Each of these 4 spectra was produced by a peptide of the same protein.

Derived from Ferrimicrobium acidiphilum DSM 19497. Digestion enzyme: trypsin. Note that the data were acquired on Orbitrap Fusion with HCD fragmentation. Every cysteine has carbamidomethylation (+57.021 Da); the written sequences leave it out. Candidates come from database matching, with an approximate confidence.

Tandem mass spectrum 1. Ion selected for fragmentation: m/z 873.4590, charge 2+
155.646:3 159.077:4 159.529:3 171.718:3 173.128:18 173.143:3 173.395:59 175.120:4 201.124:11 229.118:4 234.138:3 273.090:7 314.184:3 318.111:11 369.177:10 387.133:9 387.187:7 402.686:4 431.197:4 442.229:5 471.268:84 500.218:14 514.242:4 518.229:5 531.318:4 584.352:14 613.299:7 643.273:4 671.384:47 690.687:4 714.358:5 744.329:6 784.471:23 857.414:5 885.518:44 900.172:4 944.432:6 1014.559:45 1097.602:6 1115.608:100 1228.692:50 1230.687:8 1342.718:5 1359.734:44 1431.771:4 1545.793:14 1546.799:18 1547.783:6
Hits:
- SIN[Deamidated]AMLTETISIPGAAR (probable)
Labelled peaks: a2 = 173.13; y1 = 175.12; b2 = 201.12; int IN[Deamidated] = 229.12; int N[Deamidated]AM = 318.11; b4-H2O = 369.18; b4 = 387.19; int IN[Deamidated]AM = 431.20; y5 = 471.27; b5-H2O = 500.22; b5 = 518.23; y6 = 584.35; b6-H2O = 613.30; y7 = 671.38; y8 = 784.47; y9 = 885.52; b9-H2O = 944.43; y10 = 1014.56; y11-H2O = 1097.60; y11 = 1115.61; y12 = 1228.69; y13-NH3 = 1342.72; y13 = 1359.73; y15 = 1545.79; y15 13C = 1546.80

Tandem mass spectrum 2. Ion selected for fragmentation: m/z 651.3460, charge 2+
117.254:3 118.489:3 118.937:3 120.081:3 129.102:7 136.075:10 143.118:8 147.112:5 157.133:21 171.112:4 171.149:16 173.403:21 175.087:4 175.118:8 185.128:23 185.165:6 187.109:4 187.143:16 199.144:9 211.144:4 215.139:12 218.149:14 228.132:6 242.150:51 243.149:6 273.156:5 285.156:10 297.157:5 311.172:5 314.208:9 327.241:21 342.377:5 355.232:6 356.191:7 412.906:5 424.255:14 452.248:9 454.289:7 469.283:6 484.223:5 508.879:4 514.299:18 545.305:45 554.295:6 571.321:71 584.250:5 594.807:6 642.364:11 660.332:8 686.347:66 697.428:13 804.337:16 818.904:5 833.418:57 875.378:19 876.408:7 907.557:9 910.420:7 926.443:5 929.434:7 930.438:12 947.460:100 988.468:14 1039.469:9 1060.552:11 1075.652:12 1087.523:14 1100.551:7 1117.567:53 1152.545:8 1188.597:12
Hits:
- LAGLNFDGPAQAK (confident)
Labelled peaks: imm. F = 120.08; y1-H2O = 129.10; int GL-CO = 143.12; y1 = 147.11; a2 = 157.13; int GL = 171.11; b2 = 185.13; y2 = 218.15; int LN = 228.13; b3 = 242.15; int GLN = 285.16; int PAQ = 297.16; a4 = 327.24; b4 = 355.23; int AGLN = 356.19; b5-NH3 = 452.25; b5 = 469.28; y5 = 514.30; y6-NH3 = 554.30; y6 = 571.32; y12 2+ = 594.81; y7 = 686.35; y8 = 833.42; y9-H2O = 929.43; y9-NH3 = 930.44; y9 = 947.46; y10 = 1060.55; y11-NH3 = 1100.55; y11 = 1117.57; y12 = 1188.60

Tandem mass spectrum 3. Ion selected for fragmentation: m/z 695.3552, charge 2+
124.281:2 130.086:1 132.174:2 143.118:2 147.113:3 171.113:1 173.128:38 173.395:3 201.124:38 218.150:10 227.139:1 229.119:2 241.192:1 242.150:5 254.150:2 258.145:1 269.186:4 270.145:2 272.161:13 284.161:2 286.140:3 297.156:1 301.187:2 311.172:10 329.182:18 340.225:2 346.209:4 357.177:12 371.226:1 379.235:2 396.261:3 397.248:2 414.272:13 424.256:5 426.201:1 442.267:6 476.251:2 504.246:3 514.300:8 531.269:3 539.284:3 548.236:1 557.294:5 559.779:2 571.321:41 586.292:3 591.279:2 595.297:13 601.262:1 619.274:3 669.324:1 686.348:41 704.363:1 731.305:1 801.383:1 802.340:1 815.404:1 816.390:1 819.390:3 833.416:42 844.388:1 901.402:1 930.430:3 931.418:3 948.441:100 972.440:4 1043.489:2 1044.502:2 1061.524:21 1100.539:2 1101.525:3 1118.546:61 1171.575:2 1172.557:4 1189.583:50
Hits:
- SLAGLN[Deamidated]FDGPAQAK (confident)
Labelled peaks: y1-NH3 = 130.09; int GL-CO = 143.12; y1 = 147.11; int GL = 171.11; a2 = 173.13; b2 = 201.12; y2 = 218.15; int LN[Deamidated] = 229.12; int LAG = 242.15; b3-H2O = 254.15; b3 = 272.16; int GLN[Deamidated] = 286.14; int PAQ = 297.16; a4 = 301.19; b4-H2O = 311.17; b4 = 329.18; y3 = 346.21; int AGLN[Deamidated] = 357.18; a5 = 414.27; b5-H2O = 424.26; b5 = 442.27; y5 = 514.30; y10 2+ = 531.27; b6-H2O = 539.28; b6 = 557.29; y11 2+ = 559.78; y6 = 571.32; y12-H2O 2+ = 586.29; y12 2+ = 595.30; y7-NH3 = 669.32; y7 = 686.35; b7 = 704.36; b8-H2O = 801.38; y8-H2O = 815.40; y8-NH3 = 816.39; b8 = 819.39; y8 = 833.42; y9-H2O = 930.43; y9-NH3 = 931.42; y9 = 948.44; b11 = 1044.50; y10 = 1061.52; y11-H2O = 1100.54; y11-NH3 = 1101.53; y11 = 1118.55; y12-H2O = 1171.58; b12 = 1172.56; y12 = 1189.58

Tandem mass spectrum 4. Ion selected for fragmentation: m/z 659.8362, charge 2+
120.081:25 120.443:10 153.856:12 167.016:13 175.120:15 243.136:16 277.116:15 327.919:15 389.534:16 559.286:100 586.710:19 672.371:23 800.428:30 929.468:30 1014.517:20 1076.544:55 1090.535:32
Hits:
- EIFEQIPASER (confident)
Labelled peaks: imm. F = 120.08; y1 = 175.12; b2 = 243.14; y5 = 559.29; y6 = 672.37; y7 = 800.43; y8 = 929.47; y9 = 1076.54

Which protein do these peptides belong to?
Lipoprotein LprG (FEAC_11590, A0A0D8FUR9).

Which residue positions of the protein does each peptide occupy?
SINAMLTETISIPGAAR (89-105), EIFEQIPASER (117-127), SLAGLNFDGPAQAK (217-230), LAGLNFDGPAQAK (218-230).

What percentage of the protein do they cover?
Coverage 14% (42/305 residues).